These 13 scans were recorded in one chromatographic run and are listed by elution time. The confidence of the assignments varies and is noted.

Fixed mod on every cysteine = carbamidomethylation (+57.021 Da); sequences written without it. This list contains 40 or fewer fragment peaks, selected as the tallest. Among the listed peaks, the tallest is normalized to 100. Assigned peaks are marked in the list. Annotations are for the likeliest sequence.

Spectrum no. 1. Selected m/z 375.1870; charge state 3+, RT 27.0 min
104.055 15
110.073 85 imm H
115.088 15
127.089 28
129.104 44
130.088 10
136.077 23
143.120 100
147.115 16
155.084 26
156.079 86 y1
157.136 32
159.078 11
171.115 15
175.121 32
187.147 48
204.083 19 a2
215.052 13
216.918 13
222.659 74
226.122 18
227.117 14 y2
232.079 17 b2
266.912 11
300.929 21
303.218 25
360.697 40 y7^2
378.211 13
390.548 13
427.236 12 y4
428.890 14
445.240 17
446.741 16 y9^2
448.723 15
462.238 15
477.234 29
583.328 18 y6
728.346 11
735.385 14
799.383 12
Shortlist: {"ACATHGVLSAH": "firm, 99%"}
Molecular formula: C46H74N16O15S | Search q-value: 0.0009 | Precursor neutral mass: 1122.539 Da

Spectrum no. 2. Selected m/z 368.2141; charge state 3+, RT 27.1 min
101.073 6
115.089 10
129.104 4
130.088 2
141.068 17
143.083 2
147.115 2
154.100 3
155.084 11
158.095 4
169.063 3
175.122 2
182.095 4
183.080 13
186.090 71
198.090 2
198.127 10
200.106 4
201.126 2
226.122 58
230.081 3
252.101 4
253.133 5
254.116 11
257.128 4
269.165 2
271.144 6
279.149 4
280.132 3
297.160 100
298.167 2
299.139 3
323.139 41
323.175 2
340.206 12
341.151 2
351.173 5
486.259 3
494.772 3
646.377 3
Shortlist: none found
Precursor neutral mass: 1101.620 Da

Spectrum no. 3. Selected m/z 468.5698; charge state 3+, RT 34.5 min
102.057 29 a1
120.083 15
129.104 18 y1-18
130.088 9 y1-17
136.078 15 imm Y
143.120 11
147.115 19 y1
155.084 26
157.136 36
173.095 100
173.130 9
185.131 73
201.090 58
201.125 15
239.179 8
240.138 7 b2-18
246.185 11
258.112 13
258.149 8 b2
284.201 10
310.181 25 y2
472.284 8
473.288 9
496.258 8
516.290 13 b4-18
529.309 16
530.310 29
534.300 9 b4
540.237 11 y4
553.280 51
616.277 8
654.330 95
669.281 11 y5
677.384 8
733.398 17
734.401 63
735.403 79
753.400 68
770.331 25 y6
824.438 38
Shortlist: {"EKYIVTEDDYK isolated at M+1": "firm, 99%"}
Molecular formula: C63H95N13O23 | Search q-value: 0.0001 | Precursor neutral mass: 1402.688 Da (M+1 peak)

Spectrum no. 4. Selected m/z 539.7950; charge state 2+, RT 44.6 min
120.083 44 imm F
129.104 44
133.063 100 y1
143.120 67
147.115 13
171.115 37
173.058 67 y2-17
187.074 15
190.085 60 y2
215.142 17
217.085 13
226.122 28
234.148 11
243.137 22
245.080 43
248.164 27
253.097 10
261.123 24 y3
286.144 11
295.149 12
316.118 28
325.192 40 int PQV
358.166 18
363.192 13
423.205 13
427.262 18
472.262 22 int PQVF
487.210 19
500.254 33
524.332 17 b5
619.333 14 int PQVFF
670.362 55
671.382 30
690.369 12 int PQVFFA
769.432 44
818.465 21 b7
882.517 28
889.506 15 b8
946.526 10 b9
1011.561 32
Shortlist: {"KAPQVFFAGN": "fair, 80%"}
Precursor neutral mass: 1077.575 Da

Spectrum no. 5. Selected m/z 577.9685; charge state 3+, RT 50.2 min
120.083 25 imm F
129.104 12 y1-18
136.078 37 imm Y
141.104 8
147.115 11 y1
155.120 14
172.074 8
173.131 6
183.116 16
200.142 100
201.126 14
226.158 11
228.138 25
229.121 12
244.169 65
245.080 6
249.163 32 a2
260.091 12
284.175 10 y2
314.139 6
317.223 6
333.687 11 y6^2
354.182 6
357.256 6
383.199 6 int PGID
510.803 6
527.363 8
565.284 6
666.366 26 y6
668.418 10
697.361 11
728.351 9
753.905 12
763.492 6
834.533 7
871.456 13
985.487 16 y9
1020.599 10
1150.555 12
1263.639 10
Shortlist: {"YIGNVTVN(+0.98)GFPGIDHK": "tentative, 55%"}
Precursor neutral mass: 1730.884 Da

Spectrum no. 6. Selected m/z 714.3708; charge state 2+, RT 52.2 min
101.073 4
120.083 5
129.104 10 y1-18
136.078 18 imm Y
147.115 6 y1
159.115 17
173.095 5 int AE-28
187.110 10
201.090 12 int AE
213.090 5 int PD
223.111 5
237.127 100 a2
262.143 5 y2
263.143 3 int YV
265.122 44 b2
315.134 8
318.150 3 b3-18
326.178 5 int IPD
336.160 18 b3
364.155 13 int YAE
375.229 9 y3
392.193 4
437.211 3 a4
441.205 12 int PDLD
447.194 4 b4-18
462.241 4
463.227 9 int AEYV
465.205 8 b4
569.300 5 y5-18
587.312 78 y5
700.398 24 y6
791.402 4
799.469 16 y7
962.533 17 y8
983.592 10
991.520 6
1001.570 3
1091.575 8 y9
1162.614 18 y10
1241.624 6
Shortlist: {"TYAEYVIPDLDK isolated at M+1": "firm, 99%"}
Molecular formula: C66H99N13O22 | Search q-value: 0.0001 | Precursor neutral mass: 1426.727 Da (M+1 peak)

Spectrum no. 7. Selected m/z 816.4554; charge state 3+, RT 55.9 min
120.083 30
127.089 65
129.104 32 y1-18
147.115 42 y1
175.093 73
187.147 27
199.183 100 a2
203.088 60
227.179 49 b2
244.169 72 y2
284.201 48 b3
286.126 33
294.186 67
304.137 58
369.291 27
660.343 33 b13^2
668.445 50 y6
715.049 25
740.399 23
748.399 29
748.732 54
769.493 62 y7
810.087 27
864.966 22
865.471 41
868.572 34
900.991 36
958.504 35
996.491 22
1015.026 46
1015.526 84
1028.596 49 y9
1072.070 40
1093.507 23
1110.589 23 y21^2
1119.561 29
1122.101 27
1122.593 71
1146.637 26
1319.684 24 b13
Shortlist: {"LLGIAEEHNGAVDVCVTPTLLPK isolated at M+1": "good, 90%"}
Molecular formula: C108H180N28O34S | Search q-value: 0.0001 | Precursor neutral mass: 2446.344 Da (M+1 peak)

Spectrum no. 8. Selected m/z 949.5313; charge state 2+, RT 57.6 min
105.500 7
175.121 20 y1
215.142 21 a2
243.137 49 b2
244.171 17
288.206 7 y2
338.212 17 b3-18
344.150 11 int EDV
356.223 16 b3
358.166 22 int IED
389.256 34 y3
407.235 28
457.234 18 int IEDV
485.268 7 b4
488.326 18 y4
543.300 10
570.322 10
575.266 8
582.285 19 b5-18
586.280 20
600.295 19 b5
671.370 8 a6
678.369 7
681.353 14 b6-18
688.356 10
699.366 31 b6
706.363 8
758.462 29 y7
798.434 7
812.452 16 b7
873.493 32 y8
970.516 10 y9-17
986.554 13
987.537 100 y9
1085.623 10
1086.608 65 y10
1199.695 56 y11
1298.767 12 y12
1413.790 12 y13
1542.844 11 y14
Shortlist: {"ELIEDVLVNN(+0.98)GNVVTIR": "firm, 99%"}
Molecular formula: C82H140N22O29 | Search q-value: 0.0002 | Precursor neutral mass: 1897.048 Da

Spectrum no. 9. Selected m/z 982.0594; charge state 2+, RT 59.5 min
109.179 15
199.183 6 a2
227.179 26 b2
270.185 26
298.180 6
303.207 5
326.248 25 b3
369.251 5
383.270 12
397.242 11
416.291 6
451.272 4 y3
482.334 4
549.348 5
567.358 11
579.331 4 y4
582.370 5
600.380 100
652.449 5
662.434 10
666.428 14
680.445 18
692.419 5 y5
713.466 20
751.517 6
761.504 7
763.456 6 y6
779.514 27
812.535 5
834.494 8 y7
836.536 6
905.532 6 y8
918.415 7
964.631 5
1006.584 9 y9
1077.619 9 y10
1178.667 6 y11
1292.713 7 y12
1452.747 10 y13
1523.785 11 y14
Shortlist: {"LLVIACNTATAAALQYIR isolated at M+1": "firm, 99%"}
Molecular formula: C87H148N24O25S | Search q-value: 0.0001 | Precursor neutral mass: 1962.104 Da (M+1 peak)

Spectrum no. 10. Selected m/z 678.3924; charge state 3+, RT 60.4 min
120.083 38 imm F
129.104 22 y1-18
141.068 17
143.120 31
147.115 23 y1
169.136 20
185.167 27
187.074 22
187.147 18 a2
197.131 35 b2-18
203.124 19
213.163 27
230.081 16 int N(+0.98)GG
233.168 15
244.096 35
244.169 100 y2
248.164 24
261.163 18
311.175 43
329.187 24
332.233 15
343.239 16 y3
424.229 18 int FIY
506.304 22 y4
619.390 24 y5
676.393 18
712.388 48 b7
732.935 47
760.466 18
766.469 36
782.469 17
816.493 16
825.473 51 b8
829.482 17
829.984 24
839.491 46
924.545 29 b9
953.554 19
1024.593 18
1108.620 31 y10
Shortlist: {"LTAFHAALVN(+0.98)GGLFIYVPK isolated at M+1": "good, 90%"}
Molecular formula: C99H150N22O24 | Precursor neutral mass: 2032.155 Da (M+1 peak)

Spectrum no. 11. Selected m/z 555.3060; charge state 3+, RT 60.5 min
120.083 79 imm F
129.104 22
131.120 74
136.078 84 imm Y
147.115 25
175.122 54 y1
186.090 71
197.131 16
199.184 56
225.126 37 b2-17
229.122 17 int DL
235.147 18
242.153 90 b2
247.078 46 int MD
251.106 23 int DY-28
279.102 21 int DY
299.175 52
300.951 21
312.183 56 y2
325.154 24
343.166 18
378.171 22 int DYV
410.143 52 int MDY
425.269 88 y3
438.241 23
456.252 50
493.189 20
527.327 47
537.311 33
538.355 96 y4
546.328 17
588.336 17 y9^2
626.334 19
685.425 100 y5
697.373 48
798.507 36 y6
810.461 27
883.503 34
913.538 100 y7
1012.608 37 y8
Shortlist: {"LQMDYVDLFIIHR isolated at M+1": "firm, 99%"}
Molecular formula: C77H119N19O20S | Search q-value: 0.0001 | Precursor neutral mass: 1662.896 Da (M+1 peak)

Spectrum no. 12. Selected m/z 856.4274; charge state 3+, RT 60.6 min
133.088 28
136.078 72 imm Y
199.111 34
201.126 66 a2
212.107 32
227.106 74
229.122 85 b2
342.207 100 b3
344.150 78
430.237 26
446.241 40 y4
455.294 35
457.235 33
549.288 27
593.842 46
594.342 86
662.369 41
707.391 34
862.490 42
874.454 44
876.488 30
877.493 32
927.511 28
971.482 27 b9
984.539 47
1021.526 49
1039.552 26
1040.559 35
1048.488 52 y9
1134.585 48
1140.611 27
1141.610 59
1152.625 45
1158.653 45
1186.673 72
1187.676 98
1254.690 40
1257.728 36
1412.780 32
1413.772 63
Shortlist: {"IDIEQDGTVYIASLDQDMINNAK isolated at M+1": "tentative, 60%"}
Precursor neutral mass: 2566.260 Da (M+1 peak)

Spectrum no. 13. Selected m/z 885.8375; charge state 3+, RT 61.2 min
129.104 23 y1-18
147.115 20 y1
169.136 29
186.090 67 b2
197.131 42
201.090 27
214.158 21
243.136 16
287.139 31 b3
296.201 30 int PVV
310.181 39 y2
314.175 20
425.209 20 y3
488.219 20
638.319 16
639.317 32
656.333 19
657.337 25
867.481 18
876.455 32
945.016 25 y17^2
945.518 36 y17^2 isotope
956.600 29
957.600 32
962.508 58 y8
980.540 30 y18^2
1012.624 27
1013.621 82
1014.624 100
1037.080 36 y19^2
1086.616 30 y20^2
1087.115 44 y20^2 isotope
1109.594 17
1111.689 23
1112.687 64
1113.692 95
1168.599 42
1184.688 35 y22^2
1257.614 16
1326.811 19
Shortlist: {"ANTPVVLAGVLDATEKLPNVNIDYK isolated at M+1": "good, 90%"}
Molecular formula: C119H196N30O38 | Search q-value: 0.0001 | Precursor neutral mass: 2654.491 Da (M+1 peak)

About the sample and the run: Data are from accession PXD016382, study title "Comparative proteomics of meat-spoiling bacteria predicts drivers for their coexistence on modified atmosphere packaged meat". Sample conditions: material: bacterial cells; medium: meat simulation medium; time: exponential growth phase. The digestion used trypsin. How were the spectra acquired? On Q Exactive HF-X, using HCD.